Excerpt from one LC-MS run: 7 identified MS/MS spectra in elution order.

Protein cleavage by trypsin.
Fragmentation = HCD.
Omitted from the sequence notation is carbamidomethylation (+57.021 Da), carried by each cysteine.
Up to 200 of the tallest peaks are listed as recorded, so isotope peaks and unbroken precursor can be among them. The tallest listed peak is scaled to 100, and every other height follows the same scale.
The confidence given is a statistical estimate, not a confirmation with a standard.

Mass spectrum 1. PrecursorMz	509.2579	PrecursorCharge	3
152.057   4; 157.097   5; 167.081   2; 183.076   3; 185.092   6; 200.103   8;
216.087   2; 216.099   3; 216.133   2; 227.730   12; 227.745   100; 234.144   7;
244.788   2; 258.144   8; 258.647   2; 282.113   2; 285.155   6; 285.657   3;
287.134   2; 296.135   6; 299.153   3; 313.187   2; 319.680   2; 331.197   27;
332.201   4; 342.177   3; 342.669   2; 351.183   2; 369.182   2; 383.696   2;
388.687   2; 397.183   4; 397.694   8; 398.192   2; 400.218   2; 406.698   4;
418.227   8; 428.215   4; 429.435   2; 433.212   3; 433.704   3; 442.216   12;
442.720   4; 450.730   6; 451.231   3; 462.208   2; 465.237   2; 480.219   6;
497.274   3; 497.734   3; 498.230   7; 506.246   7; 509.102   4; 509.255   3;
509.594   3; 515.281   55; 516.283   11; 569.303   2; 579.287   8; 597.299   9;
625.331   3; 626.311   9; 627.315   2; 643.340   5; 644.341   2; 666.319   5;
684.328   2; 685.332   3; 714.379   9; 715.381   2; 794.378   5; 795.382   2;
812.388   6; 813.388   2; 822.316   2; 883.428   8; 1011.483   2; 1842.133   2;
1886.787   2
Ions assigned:
| m/z | ion |
|---|---|
| 515.281 | y5 |
| 331.197 | y3 |
| 442.216 | b9++ |
| 516.283 | y5 M+1 |
| 626.311 | y6-NH3 |
| 597.299 | b6 |
| 714.379 | y7 |
| 579.287 | b6-H2O |
| 418.227 | y4 |
| 883.428 | b9 |
| 258.144 | y5++ |
| 397.694 | b8-H2O++ |
| 200.103 | int. QA |
| 498.230 | b5 |
| 234.144 | y2 |
| 506.246 | b10++ |
| 812.388 | b8 |
| 185.092 | int. PS |
| 480.219 | b5-H2O |
| 296.135 | b3 |
| 157.097 | y3-H2O++ |
| 794.378 | b8-H2O |
| 666.319 | b7-H2O |
| 643.340 | y6 |
| 406.698 | b8++ |
| 332.201 | y3 M+1 |
| 397.183 | b4 |
| 442.720 | b9++ M+1 |
| 625.331 | y6-H2O |
| 433.704 | b9-NH3++ |
| 497.734 | b10-NH3++ |
| 216.099 | int. SQ |
| 497.274 | y5-H2O |
| 433.212 | b9-H2O++ |
| 299.153 | b6++ |
| 509.255 | precursor+++ |
| 509.594 | precursor+++ M+1 |
| 715.381 | y7 M+1 |
| 400.218 | y4-H2O |
| 287.134 | int. SQA |
| 684.328 | b7 |
| 313.187 | y3-H2O |
| 167.081 | int. PS-H2O |
| 795.382 | b8-H2O M+1 |
| 627.315 | y6-NH3 M+1 |
| 813.388 | b8 M+1 |
| 1011.483 | b10 |
| 216.133 | y2-H2O |
| 569.303 | a6 |
| 644.341 | y6 M+1 |
| 398.192 | b8-H2O++ M+1 |
| 465.237 | y9++ |
| 342.669 | b7++ |
| 258.647 | y5++ M+1 |
Candidate peptides:
- SAHTTVSQAQPSPSK	99%

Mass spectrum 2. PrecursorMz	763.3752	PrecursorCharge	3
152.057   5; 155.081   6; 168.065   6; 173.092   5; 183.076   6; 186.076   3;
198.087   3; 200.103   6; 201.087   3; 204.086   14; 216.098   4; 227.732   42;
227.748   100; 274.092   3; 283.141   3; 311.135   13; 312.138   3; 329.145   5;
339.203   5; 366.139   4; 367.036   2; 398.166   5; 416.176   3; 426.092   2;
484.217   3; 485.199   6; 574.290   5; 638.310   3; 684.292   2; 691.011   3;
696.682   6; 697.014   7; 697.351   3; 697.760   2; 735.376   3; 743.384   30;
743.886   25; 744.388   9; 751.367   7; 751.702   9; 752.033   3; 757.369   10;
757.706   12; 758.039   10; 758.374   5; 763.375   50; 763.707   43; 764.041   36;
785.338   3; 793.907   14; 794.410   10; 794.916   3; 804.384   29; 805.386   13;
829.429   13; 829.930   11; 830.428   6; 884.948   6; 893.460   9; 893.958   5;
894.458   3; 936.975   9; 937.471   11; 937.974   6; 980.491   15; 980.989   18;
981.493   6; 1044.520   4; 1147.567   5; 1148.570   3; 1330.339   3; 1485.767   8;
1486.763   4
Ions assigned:
| m/z | ion |
|---|---|
| 763.375 | precursor+++ |
| 763.707 | precursor+++ M+1 |
| 764.041 | precursor+++ M+2 |
| 743.384 | y14++ |
| 804.384 | y8 |
| 743.886 | y14++ M+1 |
| 980.989 | y19++ M+1 |
| 980.491 | y19++ |
| 793.907 | y15++ |
| 311.135 | b3-H2O |
| 829.429 | y16++ |
| 805.386 | y8 M+1 |
| 757.706 | precursor-H2O+++ M+1 |
| 937.471 | y18++ M+1 |
| 829.930 | y16++ M+1 |
| 757.369 | precursor-H2O+++ |
| 794.410 | y15++ M+1 |
| 758.039 | precursor-H2O+++ M+2 |
| 936.975 | y18++ |
| 893.460 | y17++ |
| 744.388 | y14++ M+2 |
| 1485.767 | y14 |
| 697.014 | y20+++ M+1 |
| 981.493 | y19++ M+2 |
| 485.199 | b5-H2O |
| 200.103 | int. AQ |
| 884.948 | y17-NH3++ |
| 183.076 | b2-H2O |
| 155.081 | int. PG |
| 937.974 | y18++ M+2 |
| 696.682 | y20+++ |
| 830.428 | y16++ M+2 |
| 1147.567 | y11 |
| 893.958 | y17++ M+1 |
| 574.290 | y11++ |
| 758.374 | precursor-H2O+++ M+3 |
| 329.145 | b3 |
| 339.203 | int. PLQ |
| 398.166 | b4-H2O |
| 173.092 | a2 |
| 216.098 | int. QS |
| 1486.763 | y14 M+1 |
| 1044.520 | y20++ |
| 894.458 | y17++ M+2 |
| 794.916 | y15++ M+2 |
| 1148.570 | y11 M+1 |
| 785.338 | b8-H2O |
| 198.087 | int. QS-H2O |
| 638.310 | y12++ |
| 697.351 | y20+++ M+2 |
| 416.176 | b4 |
| 312.138 | b3-H2O M+1 |
| 201.087 | b2 |
| 684.292 | b7-H2O |
Candidate peptides:
- EAQSSQATPLQTNKPGSSEATR	90%

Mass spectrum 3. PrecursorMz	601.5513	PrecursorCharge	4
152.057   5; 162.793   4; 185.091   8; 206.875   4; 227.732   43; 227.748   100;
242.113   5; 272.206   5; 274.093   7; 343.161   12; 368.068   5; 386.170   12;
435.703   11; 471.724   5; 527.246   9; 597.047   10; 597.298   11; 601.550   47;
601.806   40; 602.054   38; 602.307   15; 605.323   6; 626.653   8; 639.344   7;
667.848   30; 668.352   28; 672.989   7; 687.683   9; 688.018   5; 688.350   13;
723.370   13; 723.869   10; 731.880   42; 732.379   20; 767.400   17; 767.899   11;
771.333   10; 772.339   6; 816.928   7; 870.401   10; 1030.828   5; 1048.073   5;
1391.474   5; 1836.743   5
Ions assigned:
| m/z | ion |
|---|---|
| 601.550 | precursor++++ |
| 731.880 | y13++ |
| 601.806 | precursor++++ M+1 |
| 602.054 | precursor++++ M+2 |
| 667.848 | y12++ |
| 668.352 | y12++ M+1 |
| 732.379 | y13++ M+1 |
| 767.400 | y14++ |
| 602.307 | precursor++++ M+3 |
| 723.370 | y13-NH3++ |
| 688.350 | y19+++ M+2 |
| 343.161 | b4 |
| 767.899 | y14++ M+1 |
| 597.298 | precursor-NH3++++ |
| 597.047 | precursor-H2O++++ |
| 870.401 | b9 |
| 771.333 | b8 |
| 723.869 | y13-NH3++ M+1 |
| 687.683 | y19+++ |
| 527.246 | b6 |
| 185.091 | b2 |
| 816.928 | y15++ |
| 639.344 | y11++ |
| 772.339 | b8 M+1 |
| 688.018 | y19+++ M+1 |
| 242.113 | b3 |
Candidate peptides:
- SPGTPSPM(ox)VAQGTQTPHRPSTPR	90%

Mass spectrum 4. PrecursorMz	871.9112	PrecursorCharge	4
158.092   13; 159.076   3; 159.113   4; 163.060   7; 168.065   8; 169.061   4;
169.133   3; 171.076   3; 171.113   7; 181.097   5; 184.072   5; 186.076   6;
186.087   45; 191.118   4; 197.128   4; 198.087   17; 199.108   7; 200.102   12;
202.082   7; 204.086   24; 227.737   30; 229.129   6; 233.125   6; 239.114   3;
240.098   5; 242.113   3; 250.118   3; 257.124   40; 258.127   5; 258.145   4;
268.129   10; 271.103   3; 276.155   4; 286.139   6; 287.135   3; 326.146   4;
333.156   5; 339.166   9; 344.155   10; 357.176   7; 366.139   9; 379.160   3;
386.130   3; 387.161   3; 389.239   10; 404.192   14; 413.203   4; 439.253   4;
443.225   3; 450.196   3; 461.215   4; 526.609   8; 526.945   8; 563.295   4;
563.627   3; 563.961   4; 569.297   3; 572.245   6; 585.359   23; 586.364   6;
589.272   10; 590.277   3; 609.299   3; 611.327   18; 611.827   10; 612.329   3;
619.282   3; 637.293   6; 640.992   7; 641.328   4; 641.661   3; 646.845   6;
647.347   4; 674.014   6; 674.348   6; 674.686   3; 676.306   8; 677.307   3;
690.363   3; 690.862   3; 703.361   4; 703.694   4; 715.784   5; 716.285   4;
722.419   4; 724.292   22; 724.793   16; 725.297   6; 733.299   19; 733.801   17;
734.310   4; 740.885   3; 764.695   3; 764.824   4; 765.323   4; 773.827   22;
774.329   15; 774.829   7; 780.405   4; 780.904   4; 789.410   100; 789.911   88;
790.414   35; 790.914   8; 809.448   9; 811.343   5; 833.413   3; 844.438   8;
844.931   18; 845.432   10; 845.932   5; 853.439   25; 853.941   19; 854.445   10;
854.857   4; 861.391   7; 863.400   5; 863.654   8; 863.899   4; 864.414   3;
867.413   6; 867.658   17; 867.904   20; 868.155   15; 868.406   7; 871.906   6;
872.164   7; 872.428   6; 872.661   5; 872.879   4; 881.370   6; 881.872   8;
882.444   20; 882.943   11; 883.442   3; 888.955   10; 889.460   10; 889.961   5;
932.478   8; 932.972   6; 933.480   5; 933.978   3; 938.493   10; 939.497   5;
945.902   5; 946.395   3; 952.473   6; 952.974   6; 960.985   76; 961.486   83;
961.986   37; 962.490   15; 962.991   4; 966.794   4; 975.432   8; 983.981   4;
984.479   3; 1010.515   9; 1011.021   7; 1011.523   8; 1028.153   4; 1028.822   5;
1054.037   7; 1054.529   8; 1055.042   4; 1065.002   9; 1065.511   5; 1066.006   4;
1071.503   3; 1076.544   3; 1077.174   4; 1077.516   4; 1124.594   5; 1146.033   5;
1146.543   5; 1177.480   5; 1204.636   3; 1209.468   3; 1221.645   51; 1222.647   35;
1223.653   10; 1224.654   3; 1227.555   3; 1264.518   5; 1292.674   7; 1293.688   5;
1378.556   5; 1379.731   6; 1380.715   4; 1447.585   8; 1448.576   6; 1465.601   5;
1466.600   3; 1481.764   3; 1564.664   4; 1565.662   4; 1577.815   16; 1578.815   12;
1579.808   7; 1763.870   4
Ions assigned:
| m/z | ion |
|---|---|
| 789.410 | y15++ |
| 789.911 | y15++ M+1 |
| 961.486 | y19++ M+1 |
| 960.985 | y19++ |
| 1221.645 | y11 |
| 186.087 | b2 |
| 257.124 | b3 |
| 961.986 | y19++ M+2 |
| 1222.647 | y11 M+1 |
| 790.414 | y15++ M+2 |
| 853.439 | y16++ |
| 585.359 | y5 |
| 867.904 | precursor-NH3++++ M+1 |
| 853.941 | y16++ M+1 |
| 844.931 | y16-NH3++ |
| 611.327 | y11++ |
| 867.658 | precursor-NH3++++ |
| 1577.815 | y15 |
| 962.490 | y19++ M+3 |
| 868.155 | precursor-NH3++++ M+2 |
| 404.192 | b4 |
| 158.092 | a2 |
| 1578.815 | y15 M+1 |
| 200.102 | int. AQ |
| 938.493 | y8 |
| 389.239 | y3 |
| 888.955 | y17++ |
| 589.272 | b6 |
| 268.129 | int. PTS-H2O |
| 611.827 | y11++ M+1 |
| 344.155 | int. GSAQ |
| 1223.653 | y11 M+2 |
| 889.460 | y17++ M+1 |
| 854.445 | y16++ M+2 |
| 845.432 | y16-NH3++ M+1 |
| 1010.515 | y20++ |
| 809.448 | y7 |
| 790.914 | y15++ M+3 |
| 975.432 | b11 |
| 932.478 | y18++ |
| 526.945 | y15+++ M+1 |
| 1447.585 | b16-H2O |
| 526.609 | y15+++ |
| 844.438 | y16-H2O++ |
| 676.306 | b7 |
| 1011.523 | y20++ M+2 |
| 202.082 | int. NS |
| 1292.674 | y12 |
| 868.406 | precursor-NH3++++ M+3 |
| 872.164 | precursor++++ M+1 |
| 357.176 | int. PTSA |
| 1054.037 | y21++ |
| 1011.021 | y20++ M+1 |
| 1579.808 | y15 M+2 |
| 171.113 | int. PT-CO |
| 640.992 | y19+++ |
| 861.391 | b10 |
| 199.108 | int. PT |
| 674.014 | y20+++ |
| 572.245 | b6-NH3 |
| 586.364 | y5 M+1 |
| 646.845 | y12++ |
| 286.139 | int. PTS |
| 867.413 | precursor-H2O++++ |
| 229.129 | a3 |
| 932.972 | y18++ M+1 |
| 952.974 | y19-NH3++ M+1 |
| 674.348 | y20+++ M+1 |
| 637.293 | int. PSVESH |
| 871.906 | precursor++++ |
| 952.473 | y19-NH3++ |
| 845.932 | y16-NH3++ M+2 |
| 240.098 | b3-NH3 |
| 889.961 | y17++ M+2 |
| 184.072 | int. NS-H2O |
| 333.156 | int. FGQ |
| 1264.518 | b14 |
| 1465.601 | b16 |
| 1378.556 | b15 |
| 1177.480 | b13 |
| 1124.594 | y10 |
| 258.127 | b3 M+1 |
| 939.497 | y8 M+1 |
| 933.480 | y18++ M+2 |
| 1293.688 | y12 M+1 |
| 181.097 | int. PT-H2O |
| 258.145 | y2-H2O |
| 413.203 | int. PSVE |
| 641.328 | y19+++ M+1 |
| 197.128 | int. PV |
| 169.061 | b2-NH3 |
| 647.347 | y12++ M+1 |
| 780.405 | y15-H2O++ |
| 461.215 | b5 |
| 780.904 | y15-H2O++ M+1 |
| 1565.662 | b17 M+1 |
| 1564.664 | b17 |
| 439.253 | int. PVLE |
| 722.419 | y6 |
| 276.155 | y2 |
| 612.329 | y11++ M+2 |
| 159.076 | int. SA |
| 169.133 | int. PV-CO |
| 287.135 | int. SAQ |
| 239.114 | b3-H2O |
| 641.661 | y19+++ M+2 |
| 1224.654 | y11 M+3 |
| 690.862 | y13++ M+1 |
| 1466.600 | b16 M+1 |
| 740.885 | y14++ |
| 569.297 | y16+++ |
| 677.307 | b7 M+1 |
| 590.277 | b6 M+1 |
| 933.978 | y18++ M+3 |
| 674.686 | y20+++ M+2 |
| 690.363 | y13++ |
Candidate peptides:
- NAAFGQSGGANSDSNSVGSAQPTSAPSVESHPVLEK	99%

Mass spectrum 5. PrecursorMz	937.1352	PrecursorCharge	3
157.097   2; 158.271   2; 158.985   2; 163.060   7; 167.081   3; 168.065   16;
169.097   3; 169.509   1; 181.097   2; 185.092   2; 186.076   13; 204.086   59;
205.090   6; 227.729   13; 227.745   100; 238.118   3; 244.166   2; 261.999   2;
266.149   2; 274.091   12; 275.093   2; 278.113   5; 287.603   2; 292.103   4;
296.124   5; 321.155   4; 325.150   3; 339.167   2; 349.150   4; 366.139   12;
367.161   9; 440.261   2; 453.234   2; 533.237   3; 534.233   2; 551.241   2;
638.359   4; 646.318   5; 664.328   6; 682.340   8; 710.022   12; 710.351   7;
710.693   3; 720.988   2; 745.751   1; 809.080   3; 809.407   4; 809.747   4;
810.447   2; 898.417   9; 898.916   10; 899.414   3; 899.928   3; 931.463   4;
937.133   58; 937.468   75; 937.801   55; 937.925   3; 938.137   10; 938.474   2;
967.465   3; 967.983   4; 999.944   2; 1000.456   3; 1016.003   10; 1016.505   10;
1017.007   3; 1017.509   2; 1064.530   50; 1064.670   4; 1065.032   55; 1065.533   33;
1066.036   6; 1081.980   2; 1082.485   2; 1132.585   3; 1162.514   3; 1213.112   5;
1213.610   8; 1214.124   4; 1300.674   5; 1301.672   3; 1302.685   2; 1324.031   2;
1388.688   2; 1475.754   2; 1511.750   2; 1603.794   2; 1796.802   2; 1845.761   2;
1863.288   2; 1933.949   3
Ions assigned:
| m/z | ion |
|---|---|
| 937.468 | precursor+++ M+1 |
| 937.133 | precursor+++ |
| 1065.032 | y22++ M+1 |
| 937.801 | precursor+++ M+2 |
| 1064.530 | y22++ |
| 1065.533 | y22++ M+2 |
| 1016.505 | y21++ M+1 |
| 938.137 | precursor+++ M+3 |
| 1016.003 | y21++ |
| 367.161 | b4-H2O |
| 1213.610 | y25++ M+1 |
| 682.340 | b7 |
| 1066.036 | y22++ M+3 |
| 664.328 | b7-H2O |
| 296.124 | b3-H2O |
| 1300.674 | y14 |
| 1213.112 | y25++ |
| 638.359 | y6 |
| 931.463 | precursor-NH3+++ |
| 1017.007 | y21++ M+2 |
| 1301.672 | y14 M+1 |
| 1132.585 | y12 |
| 1933.949 | y20 |
| 440.261 | y4 |
| 810.447 | y8 |
| 551.241 | b6-H2O |
| 1302.685 | y14 M+2 |
| 266.149 | int. PPA |
| 1017.509 | y21++ M+3 |
Candidate peptides:
- EPSAPSIPPPAYQSSPAGGHATAPTPAPR	90%

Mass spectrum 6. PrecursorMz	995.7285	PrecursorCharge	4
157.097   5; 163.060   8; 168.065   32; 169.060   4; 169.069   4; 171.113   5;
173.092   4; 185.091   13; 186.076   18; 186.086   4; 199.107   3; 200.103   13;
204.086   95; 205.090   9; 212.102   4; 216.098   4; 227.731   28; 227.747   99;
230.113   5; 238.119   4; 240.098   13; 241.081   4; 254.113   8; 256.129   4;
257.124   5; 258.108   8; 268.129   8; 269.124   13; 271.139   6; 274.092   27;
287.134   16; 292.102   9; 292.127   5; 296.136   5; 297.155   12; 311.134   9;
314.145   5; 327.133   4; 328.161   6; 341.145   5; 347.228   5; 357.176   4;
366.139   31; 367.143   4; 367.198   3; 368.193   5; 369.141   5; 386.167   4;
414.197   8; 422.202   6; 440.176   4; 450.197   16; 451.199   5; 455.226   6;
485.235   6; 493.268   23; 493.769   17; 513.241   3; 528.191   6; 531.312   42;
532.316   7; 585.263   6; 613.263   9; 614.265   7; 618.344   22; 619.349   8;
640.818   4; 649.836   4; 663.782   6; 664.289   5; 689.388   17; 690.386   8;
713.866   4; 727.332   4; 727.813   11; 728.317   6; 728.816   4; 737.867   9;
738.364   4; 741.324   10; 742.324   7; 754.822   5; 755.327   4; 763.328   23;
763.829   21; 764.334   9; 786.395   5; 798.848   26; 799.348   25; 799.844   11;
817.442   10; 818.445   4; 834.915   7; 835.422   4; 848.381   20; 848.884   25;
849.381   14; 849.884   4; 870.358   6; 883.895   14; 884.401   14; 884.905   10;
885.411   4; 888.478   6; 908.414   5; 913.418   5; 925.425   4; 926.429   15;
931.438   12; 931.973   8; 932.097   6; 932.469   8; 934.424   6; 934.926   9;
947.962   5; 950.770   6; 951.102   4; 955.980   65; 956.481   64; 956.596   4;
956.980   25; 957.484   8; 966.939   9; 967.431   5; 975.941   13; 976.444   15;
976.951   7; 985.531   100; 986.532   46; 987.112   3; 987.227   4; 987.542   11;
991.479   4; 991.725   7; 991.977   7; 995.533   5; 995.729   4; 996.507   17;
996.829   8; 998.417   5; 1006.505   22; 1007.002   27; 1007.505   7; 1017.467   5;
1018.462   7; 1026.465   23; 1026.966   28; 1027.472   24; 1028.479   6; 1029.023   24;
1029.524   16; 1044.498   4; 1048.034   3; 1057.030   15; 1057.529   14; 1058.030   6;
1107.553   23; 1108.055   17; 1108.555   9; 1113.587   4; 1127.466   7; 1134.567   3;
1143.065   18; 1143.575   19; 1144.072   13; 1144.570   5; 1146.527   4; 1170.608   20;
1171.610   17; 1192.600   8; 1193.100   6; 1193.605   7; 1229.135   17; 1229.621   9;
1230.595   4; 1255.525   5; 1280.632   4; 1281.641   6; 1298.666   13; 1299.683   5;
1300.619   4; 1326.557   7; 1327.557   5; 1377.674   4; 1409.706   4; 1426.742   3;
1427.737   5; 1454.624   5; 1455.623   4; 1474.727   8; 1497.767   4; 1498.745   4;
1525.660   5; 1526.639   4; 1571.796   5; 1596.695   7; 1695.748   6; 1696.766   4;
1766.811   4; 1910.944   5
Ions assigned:
| m/z | ion |
|---|---|
| 985.531 | y10 |
| 955.980 | y19++ |
| 956.481 | y19++ M+1 |
| 986.532 | y10 M+1 |
| 531.312 | y5 |
| 1007.002 | y20++ M+1 |
| 956.980 | y19++ M+2 |
| 493.268 | y10++ |
| 1107.553 | y22++ |
| 1006.505 | y20++ |
| 618.344 | y6 |
| 1170.608 | y12 |
| 1143.575 | y23++ M+1 |
| 1143.065 | y23++ |
| 1171.610 | y12 M+1 |
| 1108.055 | y22++ M+1 |
| 493.769 | y10++ M+1 |
| 689.388 | y7 |
| 450.197 | b4 |
| 287.134 | b3 |
| 1057.030 | y21++ |
| 1057.529 | y21++ M+1 |
| 1144.072 | y23++ M+2 |
| 269.124 | b3-H2O |
| 1298.666 | y13 |
| 297.155 | int. QPA |
| 987.542 | y10 M+2 |
| 741.324 | b6 |
| 817.442 | y8 |
| 1108.555 | y22++ M+2 |
| 613.263 | b5 |
| 690.386 | y7 M+1 |
| 1192.600 | y24++ |
| 957.484 | y19++ M+3 |
| 619.349 | y6 M+1 |
| 414.197 | int. PSTQ |
| 532.316 | y5 M+1 |
| 1007.505 | y20++ M+2 |
| 742.324 | b6 M+1 |
| 1326.557 | b11 |
| 614.265 | b5 M+1 |
| 1193.605 | y24++ M+2 |
| 1127.466 | b9 |
| 991.725 | precursor-NH3++++ M+1 |
| 1596.695 | b14 |
| 991.977 | precursor-NH3++++ M+2 |
| 585.263 | a5 |
| 328.161 | int. QAQ |
| 1193.100 | y24++ M+1 |
| 1058.030 | y21++ M+2 |
| 455.226 | int. PAQAS |
| 888.478 | y9 |
| 1281.641 | y13-NH3 |
| 870.358 | b7 |
| 422.202 | a4 |
| 1695.748 | b15 |
| 271.139 | int. AQA |
| 485.235 | int. PSTQA |
| 1427.737 | y14 M+1 |
| 451.199 | b4 M+1 |
| 1525.660 | b13 |
| 1327.557 | b11 M+1 |
| 1454.624 | b12 |
| 998.417 | b8 |
| 1910.944 | y19 |
| 314.145 | int. QQG |
| 368.193 | int. PAQA |
| 1144.570 | y23++ M+3 |
| 347.228 | y3 |
| 1255.525 | b10 |
| 1497.767 | y15 |
| 1409.706 | y14-NH3 |
| 256.129 | int. ASP |
| 238.119 | int. ASP-H2O |
| 1696.766 | b15 M+1 |
| 995.729 | precursor++++ |
| 991.479 | precursor-NH3++++ |
| 386.167 | int. QEQ |
| 1766.811 | b16 |
| 1113.587 | y11 |
| 1455.623 | b12 M+1 |
| 649.836 | y13++ |
| 818.445 | y8 M+1 |
| 713.866 | y14++ |
| 1134.567 | y23-NH3++ |
| 1048.034 | y21-H2O++ |
| 1426.742 | y14 |
Candidate peptides:
- ASQYYQEQEQAQAAVATTTPSTQAQQGQPAQASPSSIK	99%

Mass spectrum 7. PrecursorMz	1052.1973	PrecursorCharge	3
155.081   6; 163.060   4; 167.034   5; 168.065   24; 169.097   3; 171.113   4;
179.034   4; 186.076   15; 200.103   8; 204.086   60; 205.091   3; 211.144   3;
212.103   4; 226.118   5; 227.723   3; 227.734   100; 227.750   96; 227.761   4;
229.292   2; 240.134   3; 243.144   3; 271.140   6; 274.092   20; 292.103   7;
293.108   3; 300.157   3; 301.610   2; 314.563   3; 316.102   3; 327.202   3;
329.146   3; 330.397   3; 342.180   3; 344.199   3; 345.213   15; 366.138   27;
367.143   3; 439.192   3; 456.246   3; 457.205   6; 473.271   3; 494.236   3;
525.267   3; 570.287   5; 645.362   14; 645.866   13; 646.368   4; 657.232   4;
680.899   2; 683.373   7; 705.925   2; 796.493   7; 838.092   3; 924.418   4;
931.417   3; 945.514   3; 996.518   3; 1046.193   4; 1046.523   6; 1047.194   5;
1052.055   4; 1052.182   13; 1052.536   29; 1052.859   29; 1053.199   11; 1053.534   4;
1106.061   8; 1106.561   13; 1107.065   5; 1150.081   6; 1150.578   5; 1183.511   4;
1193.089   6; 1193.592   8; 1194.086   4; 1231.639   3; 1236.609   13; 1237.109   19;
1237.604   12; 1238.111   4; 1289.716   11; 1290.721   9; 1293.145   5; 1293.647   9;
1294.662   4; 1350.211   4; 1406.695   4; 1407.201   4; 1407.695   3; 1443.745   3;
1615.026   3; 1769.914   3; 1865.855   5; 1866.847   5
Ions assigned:
| m/z | ion |
|---|---|
| 1237.109 | y25++ M+1 |
| 345.213 | y3 |
| 645.362 | y13++ |
| 1106.561 | y22++ M+1 |
| 645.866 | y13++ M+1 |
| 1236.609 | y25++ |
| 1237.604 | y25++ M+2 |
| 1289.716 | y13 |
| 1293.647 | y26++ M+1 |
| 1290.721 | y13 M+1 |
| 200.103 | b3 |
| 1106.061 | y22++ |
| 1193.592 | y24++ M+1 |
| 683.373 | b8 |
| 796.493 | y7 |
| 271.140 | b4 |
| 457.205 | b6 |
| 1193.089 | y24++ |
| 1046.523 | precursor-H2O+++ M+1 |
| 570.287 | b7 |
| 1107.065 | y22++ M+2 |
| 1293.145 | y26++ |
| 1865.855 | b20 |
| 1866.847 | b20 M+1 |
| 646.368 | y13++ M+2 |
| 1238.111 | y25++ M+3 |
| 924.418 | b20-H2O++ |
| 212.103 | int. PGG |
| 1194.086 | y24++ M+2 |
| 1046.193 | precursor-H2O+++ |
| 329.146 | int. AAAD |
| 327.202 | y3-H2O |
| 243.144 | a4 |
| 1769.914 | y18 |
| 342.180 | b5 |
| 456.246 | y4-NH3 |
| 473.271 | y4 |
| 494.236 | int. PPGGGQ |
| 439.192 | b6-H2O |
| 300.157 | int. ADL |
Candidate peptides:
- GAAAADLLSSSPESQHGGTQPPGGGQPLLQPTK	90%